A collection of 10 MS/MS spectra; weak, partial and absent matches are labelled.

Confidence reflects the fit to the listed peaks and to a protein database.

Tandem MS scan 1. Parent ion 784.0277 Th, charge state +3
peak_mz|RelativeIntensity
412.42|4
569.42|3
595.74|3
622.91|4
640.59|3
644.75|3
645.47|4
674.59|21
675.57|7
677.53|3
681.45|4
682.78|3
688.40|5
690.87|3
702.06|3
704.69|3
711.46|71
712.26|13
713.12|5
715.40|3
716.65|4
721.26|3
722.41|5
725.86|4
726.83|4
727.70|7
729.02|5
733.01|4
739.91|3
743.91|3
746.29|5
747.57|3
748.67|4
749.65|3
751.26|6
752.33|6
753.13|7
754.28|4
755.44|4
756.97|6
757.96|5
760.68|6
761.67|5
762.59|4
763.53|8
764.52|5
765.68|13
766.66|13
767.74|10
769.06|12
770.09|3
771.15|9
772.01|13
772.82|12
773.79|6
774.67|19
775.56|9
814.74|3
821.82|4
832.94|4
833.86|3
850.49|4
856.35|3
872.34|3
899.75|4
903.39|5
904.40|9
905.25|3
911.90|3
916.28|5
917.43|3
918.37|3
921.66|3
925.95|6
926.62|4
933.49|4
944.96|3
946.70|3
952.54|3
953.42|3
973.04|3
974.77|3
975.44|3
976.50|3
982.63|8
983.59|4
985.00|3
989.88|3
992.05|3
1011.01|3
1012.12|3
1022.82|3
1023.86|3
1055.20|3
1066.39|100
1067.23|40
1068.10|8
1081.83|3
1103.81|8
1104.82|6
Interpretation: none found

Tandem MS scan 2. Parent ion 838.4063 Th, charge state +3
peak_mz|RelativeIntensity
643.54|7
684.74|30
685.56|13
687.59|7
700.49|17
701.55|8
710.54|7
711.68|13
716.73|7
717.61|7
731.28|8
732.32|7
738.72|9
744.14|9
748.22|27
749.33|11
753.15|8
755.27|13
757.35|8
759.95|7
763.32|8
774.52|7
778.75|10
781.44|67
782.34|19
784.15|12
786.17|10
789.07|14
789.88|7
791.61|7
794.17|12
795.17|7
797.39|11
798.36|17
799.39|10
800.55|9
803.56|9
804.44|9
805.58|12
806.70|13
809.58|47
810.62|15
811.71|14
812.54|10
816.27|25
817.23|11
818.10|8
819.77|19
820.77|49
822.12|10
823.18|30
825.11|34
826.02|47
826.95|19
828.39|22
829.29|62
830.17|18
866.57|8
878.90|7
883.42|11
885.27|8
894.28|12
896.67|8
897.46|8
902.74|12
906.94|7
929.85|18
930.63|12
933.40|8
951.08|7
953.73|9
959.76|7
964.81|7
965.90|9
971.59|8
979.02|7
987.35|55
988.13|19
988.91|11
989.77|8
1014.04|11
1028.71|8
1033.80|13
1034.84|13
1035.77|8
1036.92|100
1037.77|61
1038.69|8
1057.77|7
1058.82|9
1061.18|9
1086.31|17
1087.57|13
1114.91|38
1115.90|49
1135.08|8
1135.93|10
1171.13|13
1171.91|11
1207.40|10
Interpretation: none found

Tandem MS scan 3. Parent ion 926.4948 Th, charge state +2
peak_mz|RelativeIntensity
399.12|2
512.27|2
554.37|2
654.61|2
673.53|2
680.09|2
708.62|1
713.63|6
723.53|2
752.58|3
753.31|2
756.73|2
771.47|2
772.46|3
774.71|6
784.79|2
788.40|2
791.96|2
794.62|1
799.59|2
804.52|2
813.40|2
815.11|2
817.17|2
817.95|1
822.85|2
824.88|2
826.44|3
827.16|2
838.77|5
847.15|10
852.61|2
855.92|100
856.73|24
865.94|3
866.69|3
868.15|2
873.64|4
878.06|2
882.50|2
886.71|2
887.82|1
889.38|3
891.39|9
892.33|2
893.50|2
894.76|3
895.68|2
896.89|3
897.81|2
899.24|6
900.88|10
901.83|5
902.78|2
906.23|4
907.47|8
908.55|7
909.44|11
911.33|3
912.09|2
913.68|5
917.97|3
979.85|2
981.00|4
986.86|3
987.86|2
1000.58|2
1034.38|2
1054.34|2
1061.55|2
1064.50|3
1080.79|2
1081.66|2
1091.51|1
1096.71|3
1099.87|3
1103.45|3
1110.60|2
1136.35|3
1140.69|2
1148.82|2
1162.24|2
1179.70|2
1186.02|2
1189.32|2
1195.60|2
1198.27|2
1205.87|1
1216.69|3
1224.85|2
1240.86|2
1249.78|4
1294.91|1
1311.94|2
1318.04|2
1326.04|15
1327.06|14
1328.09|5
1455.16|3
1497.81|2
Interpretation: no confident match

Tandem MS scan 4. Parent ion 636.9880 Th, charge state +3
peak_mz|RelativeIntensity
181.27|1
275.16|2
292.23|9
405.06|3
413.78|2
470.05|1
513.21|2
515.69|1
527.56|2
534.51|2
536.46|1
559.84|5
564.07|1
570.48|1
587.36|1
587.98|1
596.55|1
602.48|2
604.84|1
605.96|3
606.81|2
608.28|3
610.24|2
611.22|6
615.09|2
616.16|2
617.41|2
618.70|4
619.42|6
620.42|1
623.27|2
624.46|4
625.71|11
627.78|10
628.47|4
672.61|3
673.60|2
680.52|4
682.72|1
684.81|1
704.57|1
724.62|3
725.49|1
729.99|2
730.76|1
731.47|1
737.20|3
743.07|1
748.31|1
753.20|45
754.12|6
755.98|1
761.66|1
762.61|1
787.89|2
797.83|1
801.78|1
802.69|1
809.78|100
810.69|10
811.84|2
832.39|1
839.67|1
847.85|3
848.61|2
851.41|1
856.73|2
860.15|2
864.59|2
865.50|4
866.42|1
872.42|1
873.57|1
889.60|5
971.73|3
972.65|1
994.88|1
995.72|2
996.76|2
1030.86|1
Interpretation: YQIGPEHIDALYQYAK
Match probability: 0.85
Could also be: other (confidence 0.15)
Error: +0.2 ppm; Cleavages seen: 5 of 15; Source protein: Eukaryotic translation initiation factor 3 subunit E (SELMODRAFT_269977, D8TAX5); Protein positions: 118-133
Peak assignments: {"809.78": "y14^2", "753.20": "y13^2", "292.23": "b2", "619.42": "b11^2", "724.62": "y12^2", "672.61": "y5", "971.73": "y8", "602.48": "y10-H2O^2", "673.60": "y5 iso1", "972.65": "y8 iso1"}

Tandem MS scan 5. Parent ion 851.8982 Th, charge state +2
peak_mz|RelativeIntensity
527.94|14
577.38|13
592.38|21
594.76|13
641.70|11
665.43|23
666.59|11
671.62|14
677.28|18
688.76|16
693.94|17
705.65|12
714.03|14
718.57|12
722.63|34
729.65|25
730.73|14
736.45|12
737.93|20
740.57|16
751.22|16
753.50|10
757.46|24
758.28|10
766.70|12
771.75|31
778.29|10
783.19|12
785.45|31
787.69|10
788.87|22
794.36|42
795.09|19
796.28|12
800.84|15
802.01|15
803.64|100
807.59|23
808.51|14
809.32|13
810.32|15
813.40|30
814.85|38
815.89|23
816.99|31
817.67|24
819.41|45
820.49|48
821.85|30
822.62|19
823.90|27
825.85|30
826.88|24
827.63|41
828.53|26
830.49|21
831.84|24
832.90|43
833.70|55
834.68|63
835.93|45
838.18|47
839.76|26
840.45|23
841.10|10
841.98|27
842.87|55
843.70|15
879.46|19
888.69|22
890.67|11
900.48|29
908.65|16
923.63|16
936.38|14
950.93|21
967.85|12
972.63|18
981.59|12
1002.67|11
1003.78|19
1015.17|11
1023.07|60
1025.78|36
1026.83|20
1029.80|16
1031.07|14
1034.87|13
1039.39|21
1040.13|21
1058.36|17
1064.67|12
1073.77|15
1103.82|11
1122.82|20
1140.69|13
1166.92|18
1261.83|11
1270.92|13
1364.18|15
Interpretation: none found

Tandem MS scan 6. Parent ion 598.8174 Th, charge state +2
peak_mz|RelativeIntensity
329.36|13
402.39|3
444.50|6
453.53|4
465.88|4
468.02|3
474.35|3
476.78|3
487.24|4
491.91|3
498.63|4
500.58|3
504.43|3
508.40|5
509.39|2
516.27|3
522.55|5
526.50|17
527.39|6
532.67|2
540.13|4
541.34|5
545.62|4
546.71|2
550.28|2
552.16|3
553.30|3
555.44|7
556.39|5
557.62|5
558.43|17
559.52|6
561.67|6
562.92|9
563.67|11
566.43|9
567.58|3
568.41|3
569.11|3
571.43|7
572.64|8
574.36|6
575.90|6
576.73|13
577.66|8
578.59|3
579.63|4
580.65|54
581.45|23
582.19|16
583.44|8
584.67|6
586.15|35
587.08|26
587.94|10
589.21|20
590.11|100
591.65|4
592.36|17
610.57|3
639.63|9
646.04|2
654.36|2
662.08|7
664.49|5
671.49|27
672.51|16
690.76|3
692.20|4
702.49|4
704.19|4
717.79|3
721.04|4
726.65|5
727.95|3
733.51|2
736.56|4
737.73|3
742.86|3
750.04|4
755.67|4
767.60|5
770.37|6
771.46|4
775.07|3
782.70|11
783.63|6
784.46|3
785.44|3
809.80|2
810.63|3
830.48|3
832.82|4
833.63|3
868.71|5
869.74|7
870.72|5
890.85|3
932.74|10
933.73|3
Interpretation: no reliable match

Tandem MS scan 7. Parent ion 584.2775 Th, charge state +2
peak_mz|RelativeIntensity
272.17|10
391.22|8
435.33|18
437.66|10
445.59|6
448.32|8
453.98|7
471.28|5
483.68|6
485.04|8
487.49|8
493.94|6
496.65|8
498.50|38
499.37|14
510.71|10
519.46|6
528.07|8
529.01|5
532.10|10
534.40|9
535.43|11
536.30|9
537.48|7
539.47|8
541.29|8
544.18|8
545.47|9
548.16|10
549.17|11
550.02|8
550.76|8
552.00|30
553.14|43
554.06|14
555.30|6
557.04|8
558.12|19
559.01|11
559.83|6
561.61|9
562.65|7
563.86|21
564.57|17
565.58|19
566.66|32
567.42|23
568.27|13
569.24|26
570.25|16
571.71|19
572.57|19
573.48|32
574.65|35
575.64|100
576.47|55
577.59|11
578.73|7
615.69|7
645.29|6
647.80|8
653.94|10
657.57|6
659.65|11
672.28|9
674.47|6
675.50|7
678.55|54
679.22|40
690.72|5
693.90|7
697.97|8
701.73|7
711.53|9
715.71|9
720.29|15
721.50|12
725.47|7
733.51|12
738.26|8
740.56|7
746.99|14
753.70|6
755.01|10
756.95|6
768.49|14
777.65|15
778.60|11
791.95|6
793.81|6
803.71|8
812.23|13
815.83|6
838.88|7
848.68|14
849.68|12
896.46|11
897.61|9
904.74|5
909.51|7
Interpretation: ATM(ox)AGGEVYPR
Match probability: 0.80
Could also be: other (confidence 0.20)
Peak assignments: {"575.64": "precursor-H2O^2", "498.50": "y9^2", "435.33": "y3", "777.65": "y7", "720.29": "y6", "848.68": "y8", "733.51": "b8", "896.46": "b9", "272.17": "y2", "534.40": "y4", "391.22": "b4", "448.32": "b5"}

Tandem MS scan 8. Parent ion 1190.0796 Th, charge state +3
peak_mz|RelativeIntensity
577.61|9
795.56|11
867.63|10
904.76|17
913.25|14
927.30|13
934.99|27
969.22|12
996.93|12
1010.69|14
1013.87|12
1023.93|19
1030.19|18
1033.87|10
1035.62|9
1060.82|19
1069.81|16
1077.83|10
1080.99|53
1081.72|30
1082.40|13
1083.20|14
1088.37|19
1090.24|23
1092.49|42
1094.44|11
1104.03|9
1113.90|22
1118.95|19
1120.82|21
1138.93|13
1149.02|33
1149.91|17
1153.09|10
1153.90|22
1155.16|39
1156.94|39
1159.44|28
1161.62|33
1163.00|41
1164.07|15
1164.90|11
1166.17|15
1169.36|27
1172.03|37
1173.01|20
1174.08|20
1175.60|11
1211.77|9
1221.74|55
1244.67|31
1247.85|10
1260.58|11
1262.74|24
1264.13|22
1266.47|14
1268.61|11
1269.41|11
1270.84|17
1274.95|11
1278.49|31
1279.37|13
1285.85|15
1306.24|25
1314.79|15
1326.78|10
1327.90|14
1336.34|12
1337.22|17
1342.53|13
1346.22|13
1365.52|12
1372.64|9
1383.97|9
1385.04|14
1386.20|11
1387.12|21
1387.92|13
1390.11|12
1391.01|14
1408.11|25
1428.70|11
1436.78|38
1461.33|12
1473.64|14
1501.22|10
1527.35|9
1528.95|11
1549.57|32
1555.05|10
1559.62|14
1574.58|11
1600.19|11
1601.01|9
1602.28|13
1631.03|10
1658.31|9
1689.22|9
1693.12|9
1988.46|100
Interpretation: no reliable match

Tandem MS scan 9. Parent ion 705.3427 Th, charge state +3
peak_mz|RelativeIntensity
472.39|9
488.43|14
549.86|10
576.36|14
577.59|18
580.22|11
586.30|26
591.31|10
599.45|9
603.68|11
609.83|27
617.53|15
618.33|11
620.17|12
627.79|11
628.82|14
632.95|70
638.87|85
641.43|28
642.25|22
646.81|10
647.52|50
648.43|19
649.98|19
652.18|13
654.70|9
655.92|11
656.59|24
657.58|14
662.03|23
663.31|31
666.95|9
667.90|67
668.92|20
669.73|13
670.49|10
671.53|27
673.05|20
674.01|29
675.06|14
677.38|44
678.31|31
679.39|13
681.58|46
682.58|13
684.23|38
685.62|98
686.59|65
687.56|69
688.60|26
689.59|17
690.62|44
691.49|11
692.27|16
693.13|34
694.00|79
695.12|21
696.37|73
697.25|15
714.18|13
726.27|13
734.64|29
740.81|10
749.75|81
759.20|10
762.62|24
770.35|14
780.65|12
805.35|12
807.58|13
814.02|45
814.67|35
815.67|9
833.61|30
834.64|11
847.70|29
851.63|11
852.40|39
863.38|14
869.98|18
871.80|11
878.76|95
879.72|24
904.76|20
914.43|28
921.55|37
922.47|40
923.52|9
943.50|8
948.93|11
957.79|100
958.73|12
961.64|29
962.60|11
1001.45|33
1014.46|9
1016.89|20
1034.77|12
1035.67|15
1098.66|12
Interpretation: no reliable match

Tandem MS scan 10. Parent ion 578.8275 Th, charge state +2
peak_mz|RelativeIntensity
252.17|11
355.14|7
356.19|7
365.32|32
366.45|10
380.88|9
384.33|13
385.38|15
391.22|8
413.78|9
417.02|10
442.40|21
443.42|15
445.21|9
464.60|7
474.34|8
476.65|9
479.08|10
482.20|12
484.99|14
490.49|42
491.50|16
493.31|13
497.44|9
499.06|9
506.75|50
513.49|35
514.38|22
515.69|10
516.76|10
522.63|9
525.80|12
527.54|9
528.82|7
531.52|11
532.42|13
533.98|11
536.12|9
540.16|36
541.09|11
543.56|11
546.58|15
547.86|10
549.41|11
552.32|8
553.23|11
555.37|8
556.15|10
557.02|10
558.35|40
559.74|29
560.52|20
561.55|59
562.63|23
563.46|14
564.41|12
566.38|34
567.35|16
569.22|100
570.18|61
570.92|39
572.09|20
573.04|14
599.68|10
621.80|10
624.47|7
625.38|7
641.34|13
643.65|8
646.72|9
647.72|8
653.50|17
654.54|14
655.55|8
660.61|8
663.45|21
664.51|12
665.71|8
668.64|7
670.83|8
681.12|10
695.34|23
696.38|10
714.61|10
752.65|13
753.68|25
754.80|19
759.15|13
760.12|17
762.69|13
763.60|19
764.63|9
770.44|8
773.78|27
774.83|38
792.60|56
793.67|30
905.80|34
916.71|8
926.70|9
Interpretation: NHLPVVLHDL
Match probability: 0.65
Could also be: other (confidence 0.35)
Peak assignments: {"561.55": "b5", "792.60": "y7", "905.80": "y8", "365.32": "b3", "793.67": "y7 iso1", "773.78": "b7", "562.63": "b5 iso1", "384.33": "y3", "543.56": "b5-H2O", "252.17": "b2", "366.45": "b3 iso1", "497.44": "y4", "660.61": "b6", "643.65": "b6-NH3"}

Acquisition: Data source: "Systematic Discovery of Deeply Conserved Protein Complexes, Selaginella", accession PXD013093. Sample organism: Selaginella moellendorffii. Proteolysis was carried out with trypsin. The data come from Orbitrap Fusion Lumos. The fragment scans are low resolution (about ±0.5 m/z).